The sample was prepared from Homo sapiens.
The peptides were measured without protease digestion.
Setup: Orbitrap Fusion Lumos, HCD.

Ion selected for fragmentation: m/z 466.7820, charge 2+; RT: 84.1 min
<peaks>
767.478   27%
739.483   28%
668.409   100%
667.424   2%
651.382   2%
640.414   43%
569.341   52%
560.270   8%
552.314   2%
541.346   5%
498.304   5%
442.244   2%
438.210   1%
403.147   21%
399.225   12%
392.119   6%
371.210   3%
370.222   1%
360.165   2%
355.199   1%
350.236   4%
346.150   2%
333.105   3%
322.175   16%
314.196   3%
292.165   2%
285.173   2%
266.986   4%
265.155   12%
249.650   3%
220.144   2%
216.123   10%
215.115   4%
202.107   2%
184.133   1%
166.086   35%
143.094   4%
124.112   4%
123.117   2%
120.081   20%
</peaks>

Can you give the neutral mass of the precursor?
931.549 Da, the result of (m/z minus 1.00728) times 2.

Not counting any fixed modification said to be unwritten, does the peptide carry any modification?
None.

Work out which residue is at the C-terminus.
Phenylalanine [F].

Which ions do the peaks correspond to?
{"166.086": "y1", "265.155": "y2", "498.304": "b4", "569.341": "b5", "285.173": "b5 2+", "668.409": "b6", "767.478": "b7", "552.314": "b5-NH3", "651.382": "b6-NH3", "541.346": "a5", "640.414": "a6", "739.483": "a7", "120.081": "immonium F"}

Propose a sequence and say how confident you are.
RDLLAVVF
Probability: 99%
Close rivals: none in contention

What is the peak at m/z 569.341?
The peak at m/z 569.341 comes from b5, that is, the first 5 residues (RDLLA), charge 1+.

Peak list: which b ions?
b4, b5, b6 and b7.

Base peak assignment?
m/z 668.409 is b6: the first 6 residues (RDLLAV), charge 1+.

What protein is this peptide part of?
X-ray repair cross-complementing protein 6 (XRCC6, P12956), residues 80 to 87.